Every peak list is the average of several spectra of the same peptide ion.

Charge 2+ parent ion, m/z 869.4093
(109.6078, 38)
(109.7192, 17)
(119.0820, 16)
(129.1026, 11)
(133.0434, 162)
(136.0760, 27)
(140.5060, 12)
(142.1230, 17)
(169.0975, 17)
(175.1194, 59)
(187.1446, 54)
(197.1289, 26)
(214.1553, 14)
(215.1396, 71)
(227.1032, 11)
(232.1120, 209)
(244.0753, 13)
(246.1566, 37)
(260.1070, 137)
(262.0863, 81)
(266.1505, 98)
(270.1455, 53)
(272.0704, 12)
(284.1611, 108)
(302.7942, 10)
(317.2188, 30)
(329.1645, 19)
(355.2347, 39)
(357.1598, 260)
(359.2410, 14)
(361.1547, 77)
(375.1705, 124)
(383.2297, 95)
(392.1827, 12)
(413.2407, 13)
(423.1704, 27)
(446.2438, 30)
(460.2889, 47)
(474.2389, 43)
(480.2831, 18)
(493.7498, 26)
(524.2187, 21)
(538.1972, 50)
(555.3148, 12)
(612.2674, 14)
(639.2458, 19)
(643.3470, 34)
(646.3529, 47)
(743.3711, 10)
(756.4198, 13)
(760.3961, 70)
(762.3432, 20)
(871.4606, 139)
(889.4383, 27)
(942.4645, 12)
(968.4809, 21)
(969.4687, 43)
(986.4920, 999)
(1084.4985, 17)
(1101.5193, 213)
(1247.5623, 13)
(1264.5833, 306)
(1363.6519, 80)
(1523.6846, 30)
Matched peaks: 986.4920 -> y9, 1264.5833 -> y11, 357.1598 -> b3-H2O, 1101.5193 -> y10, 232.1120 -> int(C[Carbamidomethyl]V-CO), 133.0434 -> immonium C(cam), 260.1070 -> int(C[Carbamidomethyl]V), 375.1705 -> b3, 262.0863 -> int(TC[Carbamidomethyl]), 1363.6519 -> y12, 361.1547 -> int(TC[Carbamidomethyl]V), 215.1396 -> b2, 760.3961 -> y7, 175.1194 -> y1, 187.1446 -> a2, 538.1972 -> int(C[Carbamidomethyl]VYD), 646.3529 -> y6, 460.2889 -> y4, 474.2389 -> b4, 969.4687 -> y9-NH3, 246.1566 -> y2, 446.2438 -> a4, 1523.6846 -> y13, 423.1704 -> int(C[Carbamidomethyl]VY), 889.4383 -> y8, 136.0760 -> immonium Y, 493.7498 -> y9^2+, 197.1289 -> b2-H2O, 524.2187 -> int(TC[Carbamidomethyl]VY), 968.4809 -> y9-H2O, 762.3432 -> y13^2+, 1084.4985 -> y10-NH3, 359.2410 -> y3, 1247.5623 -> y11-NH3, 244.0753 -> int(TC[Carbamidomethyl]-H2O), 227.1032 -> int(PE), 743.3711 -> y7-NH3
Call: ITC[Carbamidomethyl]VYDPENGETIAR - firm, 99%
Chemical formula: C73H116N20O27S
Residues the ladder does not order: I1-T2, G10-E11

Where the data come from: The sample was sourced from Escherichia coli. Peptide fragmentation: HCD.